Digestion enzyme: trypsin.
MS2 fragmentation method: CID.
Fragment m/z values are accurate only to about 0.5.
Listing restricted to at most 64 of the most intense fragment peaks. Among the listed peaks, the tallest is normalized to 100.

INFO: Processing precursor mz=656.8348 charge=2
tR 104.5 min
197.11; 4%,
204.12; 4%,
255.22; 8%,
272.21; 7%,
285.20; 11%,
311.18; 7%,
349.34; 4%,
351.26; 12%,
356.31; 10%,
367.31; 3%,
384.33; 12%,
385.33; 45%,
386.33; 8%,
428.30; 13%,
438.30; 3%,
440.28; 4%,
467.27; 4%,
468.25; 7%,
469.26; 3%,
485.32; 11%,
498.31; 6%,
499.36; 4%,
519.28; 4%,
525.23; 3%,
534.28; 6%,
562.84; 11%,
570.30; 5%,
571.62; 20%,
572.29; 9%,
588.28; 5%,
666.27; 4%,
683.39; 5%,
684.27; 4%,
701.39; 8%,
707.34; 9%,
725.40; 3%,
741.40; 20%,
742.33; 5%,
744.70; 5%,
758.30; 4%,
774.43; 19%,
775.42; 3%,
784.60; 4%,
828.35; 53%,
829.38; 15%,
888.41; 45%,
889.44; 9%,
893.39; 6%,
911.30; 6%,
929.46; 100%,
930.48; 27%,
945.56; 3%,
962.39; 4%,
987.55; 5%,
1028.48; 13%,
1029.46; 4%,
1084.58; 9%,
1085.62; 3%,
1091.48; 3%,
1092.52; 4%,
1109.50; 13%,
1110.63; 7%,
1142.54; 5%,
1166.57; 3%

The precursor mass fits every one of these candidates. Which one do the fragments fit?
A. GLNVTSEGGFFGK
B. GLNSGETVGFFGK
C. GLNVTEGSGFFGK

GLNVTSEGGFFGK, option A. Count of matched b and y ions: 18 for A, 11 for B and 15 for C.

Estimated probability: 0.99
Marked peaks: y9 = 929.46 | y8 = 828.35 | y9+i = 930.48 | y7 = 741.40 | y8+i = 829.38 | y10 = 1028.48 | b11 = 1109.50 | b4 = 384.33 | y3 = 351.26 | b5 = 485.32 | b3 = 285.20 | y11-H2O²⁺ = 562.84 | a4 = 356.31 | b6 = 572.29 | b7 = 701.39 | b5-NH3 = 468.25 | b11+i = 1110.63 | y4 = 498.31 | y11 = 1142.54 | y7+i = 742.33 | b7-H2O = 683.39 | b11-NH3 = 1092.52 | b10 = 962.39 | y10+i = 1029.46 | b5-H2O = 467.27 | b8 = 758.30 | y2 = 204.12 | b12 = 1166.57 | b11-H2O = 1091.48 | b10-NH3 = 945.56 | b4-NH3 = 367.31